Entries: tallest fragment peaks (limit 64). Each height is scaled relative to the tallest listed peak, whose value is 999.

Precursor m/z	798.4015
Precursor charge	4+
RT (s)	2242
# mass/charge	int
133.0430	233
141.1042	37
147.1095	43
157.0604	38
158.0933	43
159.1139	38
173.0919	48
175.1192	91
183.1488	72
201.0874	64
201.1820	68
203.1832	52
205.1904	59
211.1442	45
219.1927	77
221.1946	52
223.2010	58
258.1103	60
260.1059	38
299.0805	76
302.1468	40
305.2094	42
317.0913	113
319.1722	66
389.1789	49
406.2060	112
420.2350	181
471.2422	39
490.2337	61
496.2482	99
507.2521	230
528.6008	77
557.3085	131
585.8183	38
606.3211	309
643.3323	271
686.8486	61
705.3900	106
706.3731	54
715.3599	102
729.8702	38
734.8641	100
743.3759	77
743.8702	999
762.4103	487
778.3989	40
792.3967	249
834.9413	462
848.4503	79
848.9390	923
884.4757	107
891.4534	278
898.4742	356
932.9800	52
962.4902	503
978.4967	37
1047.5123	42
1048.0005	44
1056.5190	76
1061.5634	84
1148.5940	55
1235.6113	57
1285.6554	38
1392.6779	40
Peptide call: [iTRAQ8plex]-DTC[Carbamidomethyl]K[iTRAQ8plex]GDSGGPLVC[Carbamidomethyl]SSVAEGVVTSGSR
Conf.: 99%
Molecular formula: C116[13C]14H220N38[15N]2O48S2
Calculated mass: 3189.5856 Da
Share of listed intensity explained: 77%
Backbone bonds with an ion: 22 of 25
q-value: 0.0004
Source protein: Complement factor D (CFD, A0A8C2S3H8)
Organism: Capra hircus
Measured neutral mass: 3189.577 Da
Order not shown by the fragments: T2-K4, G24-S25
Identified fragments:
133.0430 imm(C(cam))
158.0933 y1-NH3
173.0919 internal-AE-CO
175.1192 y1
183.1488 internal-PL-CO
201.0874 internal-AE
211.1442 internal-PL
258.1103 internal-AEG
260.1059 internal-VC[Carbamidomethyl]
302.1468 y3-NH3
305.2094 whole tag
319.1722 y3
389.1789 y4-NH3
406.2060 y4
420.2350 b1
490.2337 y5-NH3
507.2521 y5
557.3085 b4 2+
585.8183 b5 2+
606.3211 y6
643.3323 b6 2+
686.8486 b7 2+
705.3900 y7
715.3599 b8 2+
734.8641 b9-H2O 2+
743.8702 b9 2+
762.4103 y8
792.3967 b10 2+
848.9390 b11 2+
891.4534 y9
898.4742 b12 2+
962.4902 y10
978.4967 b13 2+
1056.5190 b15-H2O 2+
1061.5634 y11
1148.5940 y12
1235.6113 y13
1285.6554 b6

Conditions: The sample originates from Capra hircus. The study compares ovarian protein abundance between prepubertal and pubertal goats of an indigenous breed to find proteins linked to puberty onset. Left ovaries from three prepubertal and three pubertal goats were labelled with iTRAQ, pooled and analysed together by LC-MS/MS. Sample conditions: strain: Anhui white goat; material: ovary; itraq mix: prepubertal and pubertal ovaries. The peptides result from digestion with trypsin. Mass spectrometer used: Q Exactive HF.